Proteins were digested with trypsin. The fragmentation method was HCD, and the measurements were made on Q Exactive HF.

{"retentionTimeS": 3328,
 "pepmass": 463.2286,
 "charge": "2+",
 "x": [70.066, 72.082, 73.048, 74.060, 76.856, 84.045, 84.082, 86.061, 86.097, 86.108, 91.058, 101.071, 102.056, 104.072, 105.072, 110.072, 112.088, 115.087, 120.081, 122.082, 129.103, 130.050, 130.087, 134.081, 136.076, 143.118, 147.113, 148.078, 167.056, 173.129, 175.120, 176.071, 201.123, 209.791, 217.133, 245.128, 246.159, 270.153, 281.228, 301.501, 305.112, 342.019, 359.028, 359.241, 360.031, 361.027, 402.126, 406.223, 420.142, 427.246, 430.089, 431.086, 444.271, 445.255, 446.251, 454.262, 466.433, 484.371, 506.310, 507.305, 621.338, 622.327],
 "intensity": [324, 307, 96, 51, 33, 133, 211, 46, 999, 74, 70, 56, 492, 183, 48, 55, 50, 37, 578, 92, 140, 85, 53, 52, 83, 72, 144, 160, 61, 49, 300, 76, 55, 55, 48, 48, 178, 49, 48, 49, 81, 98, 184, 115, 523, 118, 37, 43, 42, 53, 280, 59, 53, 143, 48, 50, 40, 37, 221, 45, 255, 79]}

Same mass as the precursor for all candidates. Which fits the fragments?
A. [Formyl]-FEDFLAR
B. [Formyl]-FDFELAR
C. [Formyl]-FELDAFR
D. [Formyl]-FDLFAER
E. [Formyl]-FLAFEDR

A; [Formyl]-FEDFLAR. Matching b and y ions: 8 for A, 4 for B, 4 for C, 2 for D and 2 for E.

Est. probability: 0.85
Matched peaks:
imm. E-H2O: 84.045
imm. L/I: 86.097
imm. E: 102.056
imm. R-NH3: 112.088
imm. F: 120.081
a1+: 148.078
y1+: 175.120
b1+: 176.071
y2+: 246.159
b2+: 305.112
y3+: 359.241
b3-H2O+: 402.126
b3+: 420.142
y4+: 506.310
y5+: 621.338